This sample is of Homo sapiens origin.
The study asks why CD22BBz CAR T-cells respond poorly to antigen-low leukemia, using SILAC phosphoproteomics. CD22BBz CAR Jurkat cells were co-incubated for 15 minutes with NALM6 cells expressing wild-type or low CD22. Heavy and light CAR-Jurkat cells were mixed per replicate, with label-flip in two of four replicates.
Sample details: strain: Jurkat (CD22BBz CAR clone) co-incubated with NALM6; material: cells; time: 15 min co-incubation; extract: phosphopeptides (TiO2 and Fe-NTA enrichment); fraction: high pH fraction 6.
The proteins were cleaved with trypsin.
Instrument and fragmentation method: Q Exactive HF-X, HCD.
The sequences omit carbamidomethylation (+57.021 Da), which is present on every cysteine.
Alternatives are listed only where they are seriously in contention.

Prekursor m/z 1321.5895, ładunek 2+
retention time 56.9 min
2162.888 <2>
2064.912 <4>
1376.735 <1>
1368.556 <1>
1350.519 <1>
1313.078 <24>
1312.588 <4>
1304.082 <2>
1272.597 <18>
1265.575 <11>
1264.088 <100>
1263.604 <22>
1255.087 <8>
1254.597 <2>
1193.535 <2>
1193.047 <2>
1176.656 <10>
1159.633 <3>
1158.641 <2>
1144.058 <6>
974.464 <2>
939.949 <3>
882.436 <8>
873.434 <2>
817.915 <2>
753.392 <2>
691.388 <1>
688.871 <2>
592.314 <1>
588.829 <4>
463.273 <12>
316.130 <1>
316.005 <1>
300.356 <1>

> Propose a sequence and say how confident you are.
QEPIES(+79.97)DEEEAEPPR(+6.02)EVEPGQR(+6.02) (confidence 0.99)

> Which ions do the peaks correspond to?
y4 at 463.273 | y5 at 592.314 | y6 at 691.388 | y10 at 1176.656 | y12 at 1376.735 | y12++ at 688.871 | y13++ at 753.392 | y14++ at 817.915 | y15++ at 882.436 | y16++ at 939.949 | y20++ at 1193.047 | y10-H2O at 1158.641 | y10-NH3 at 1159.633 | y15-H2O++ at 873.434 | y17-H3PO4++ at 974.464 | y20-H3PO4++ at 1144.058 | b12-H3PO4 at 1368.556 | b18-NH3 at 2162.888 | precursor-H3PO4++ at 1272.597 | precursor-H2O++ at 1312.588 | precursor-NH3++ at 1313.078

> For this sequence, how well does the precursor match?
The theoretical value, m/z 1321.5865, yields a relative error of +2.3 ppm.